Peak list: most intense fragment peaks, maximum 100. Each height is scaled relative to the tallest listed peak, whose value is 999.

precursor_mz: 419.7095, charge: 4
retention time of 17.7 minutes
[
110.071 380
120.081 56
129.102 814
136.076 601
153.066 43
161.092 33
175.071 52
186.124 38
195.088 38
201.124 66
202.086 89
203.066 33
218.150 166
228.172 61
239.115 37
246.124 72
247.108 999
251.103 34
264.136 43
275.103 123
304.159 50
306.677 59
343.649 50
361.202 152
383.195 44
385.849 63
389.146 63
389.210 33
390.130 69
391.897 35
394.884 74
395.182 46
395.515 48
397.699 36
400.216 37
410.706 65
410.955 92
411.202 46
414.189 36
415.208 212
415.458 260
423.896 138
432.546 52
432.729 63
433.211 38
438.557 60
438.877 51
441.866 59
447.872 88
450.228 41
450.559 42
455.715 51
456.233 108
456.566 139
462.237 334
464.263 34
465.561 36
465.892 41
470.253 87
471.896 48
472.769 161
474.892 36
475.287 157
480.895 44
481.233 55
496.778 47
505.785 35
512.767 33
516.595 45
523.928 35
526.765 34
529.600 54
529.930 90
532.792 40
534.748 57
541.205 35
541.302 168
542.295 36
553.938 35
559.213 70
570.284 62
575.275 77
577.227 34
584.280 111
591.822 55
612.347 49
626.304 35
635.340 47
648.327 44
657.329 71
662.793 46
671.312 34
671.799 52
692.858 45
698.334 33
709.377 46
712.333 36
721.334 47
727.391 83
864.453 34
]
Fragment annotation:
136.076  Y immonium
110.071  H immonium
462.237  y13 3+
415.458  prec-NH3 4+
415.208  prec-H2O 4+
541.302  y10 2+
218.150  y2
472.769  y9 2+
475.287  y5
361.202  y10 3+
423.896  y12 3+
275.103  b2-NH3
470.253  HGKF internal
394.884  y11 3+
390.130  b3-NH3
201.124  y2-NH3
389.146  b3-H2O
228.172  VK internal
306.677  y6 2+
120.081  F immonium
591.822  y11 2+
529.600  b14 3+
175.071  DS-CO internal
671.799  b12-NH3 2+
612.347  y6
721.334  b13-NH3 2+
635.340  y12 2+
692.858  y13 2+
516.595  y14 3+
264.136  a2
532.792  y10-NH3 2+
195.088  HG internal
186.124  GK internal
239.115  TH internal
577.227  b5-H2O
671.312  b12-H2O 2+
464.263  y9-NH3 2+
203.066  DS internal
Leading candidate: QYDSTHGKFHGTVKA
Match probability: 99%
Modified residues: none | Monoisotopic mass: 1674.8114 Da | Explained intensity: 45% | Protein match: Glyceraldehyde-3-phosphate dehydrogenase (GAPDH, P04406) | Species: Homo sapiens | Observed mass: 1674.809 Da | Order taken from the database: G7-F9, G11-V13

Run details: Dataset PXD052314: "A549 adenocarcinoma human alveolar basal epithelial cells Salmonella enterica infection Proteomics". Species in the dataset: Escherichia coli and Homo sapiens. The sample: strain: A549; material: cells. Digestion enzyme: none used. Note that the data were acquired on Orbitrap Exploris 480 with HCD fragmentation.